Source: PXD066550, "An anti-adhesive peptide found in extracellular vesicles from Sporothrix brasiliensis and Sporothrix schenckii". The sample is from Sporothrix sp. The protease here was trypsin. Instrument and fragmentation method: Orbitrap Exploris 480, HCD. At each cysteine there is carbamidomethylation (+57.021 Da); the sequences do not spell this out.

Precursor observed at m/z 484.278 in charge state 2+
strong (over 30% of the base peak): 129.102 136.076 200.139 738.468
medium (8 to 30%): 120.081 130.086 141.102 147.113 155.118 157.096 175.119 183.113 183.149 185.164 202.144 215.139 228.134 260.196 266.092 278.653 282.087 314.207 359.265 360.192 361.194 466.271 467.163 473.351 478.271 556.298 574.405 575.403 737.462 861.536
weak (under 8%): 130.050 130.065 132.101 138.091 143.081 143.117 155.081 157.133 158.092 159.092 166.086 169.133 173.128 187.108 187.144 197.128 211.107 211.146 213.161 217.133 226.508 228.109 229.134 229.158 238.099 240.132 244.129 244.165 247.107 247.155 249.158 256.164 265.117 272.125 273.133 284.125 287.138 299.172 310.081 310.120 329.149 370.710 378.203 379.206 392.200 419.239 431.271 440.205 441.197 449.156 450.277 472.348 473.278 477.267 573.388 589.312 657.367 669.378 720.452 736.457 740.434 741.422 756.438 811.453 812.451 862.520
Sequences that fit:
- [Carbamyl]-IAAIHFPR (0.30)
- [Carbamyl]-IAALHFPR (0.30)
- something unlisted (0.40)
I/L variants: identical fragment masses.
Observed mass: 966.541 Da
Peak identities, taking the likeliest candidate:
mz,ion
175.119,y1
419.239,y3
556.298,y4
278.653,y4++
669.378,y5
370.710,y6++
811.453,y7
157.096,b1
228.134,b2
299.172,b3
158.092,y1-NH3
129.102,a1
200.139,a2
256.164,AAI internal
120.081,F immonium
812.451,y7 iso1